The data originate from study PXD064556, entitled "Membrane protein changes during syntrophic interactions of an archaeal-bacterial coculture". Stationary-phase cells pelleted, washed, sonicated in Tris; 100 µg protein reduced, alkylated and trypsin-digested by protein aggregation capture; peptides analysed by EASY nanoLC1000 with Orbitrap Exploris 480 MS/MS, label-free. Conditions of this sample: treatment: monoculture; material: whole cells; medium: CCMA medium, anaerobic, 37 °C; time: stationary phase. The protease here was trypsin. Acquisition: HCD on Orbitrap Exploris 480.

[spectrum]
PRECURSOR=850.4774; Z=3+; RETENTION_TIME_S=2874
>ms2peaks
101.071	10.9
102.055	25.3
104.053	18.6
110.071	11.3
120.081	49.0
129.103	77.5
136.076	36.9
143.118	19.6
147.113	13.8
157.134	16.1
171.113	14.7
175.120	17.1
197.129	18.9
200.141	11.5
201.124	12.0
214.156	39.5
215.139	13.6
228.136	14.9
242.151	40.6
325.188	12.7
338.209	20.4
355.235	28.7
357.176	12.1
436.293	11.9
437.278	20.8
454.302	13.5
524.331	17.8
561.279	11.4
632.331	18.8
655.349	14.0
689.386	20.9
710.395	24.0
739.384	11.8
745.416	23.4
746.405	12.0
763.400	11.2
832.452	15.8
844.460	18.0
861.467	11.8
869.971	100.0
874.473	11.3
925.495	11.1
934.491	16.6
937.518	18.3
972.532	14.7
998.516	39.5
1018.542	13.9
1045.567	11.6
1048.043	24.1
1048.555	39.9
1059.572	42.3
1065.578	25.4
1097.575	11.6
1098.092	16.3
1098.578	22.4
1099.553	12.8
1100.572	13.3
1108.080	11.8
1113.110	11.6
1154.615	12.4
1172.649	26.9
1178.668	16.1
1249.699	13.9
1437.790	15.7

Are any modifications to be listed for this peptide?
Modifications to report: none.

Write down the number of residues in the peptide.
23 amino acid residues.

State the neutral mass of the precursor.
2548.410 Da, found by subtracting 1.00728 from the m/z and multiplying the difference by 3.

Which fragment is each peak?
147.113 [y1]; 561.279 [y5]; 632.331 [y6]; 745.416 [y7]; 972.532 [y9]; 1059.572 [y10]; 1172.649 [y11]; 1113.110 [y20++]; 325.188 [b3]; 689.386 [b6]; 746.405 [b7]; 874.473 [b8]; 129.103 [y1-H2O]; 200.141 [y2-H2O]; 201.124 [y2-NH3]; 1108.080 [b20-H2O++]; 844.460 [parent-H2O+++]; 102.055 [immonium E]; 110.071 [immonium H]; 136.076 [immonium Y]

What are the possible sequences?
NPINHIGKIYNILSNIIAEDVAK
Confidence: secure
Probably mixed in: QIIVVGAEPGFSTAIQNIADHVIR/3 at m/z 850.13, with 175.120 [y1]; 242.151 [b2]; 355.235 [b3]; 454.302 [b4]; 524.331 [y4]; 710.395 [y6]; 937.518 [y8]; 1065.578 [y9]; 1178.668 [y10]; 1249.699 [y11]; 1437.790 [y13]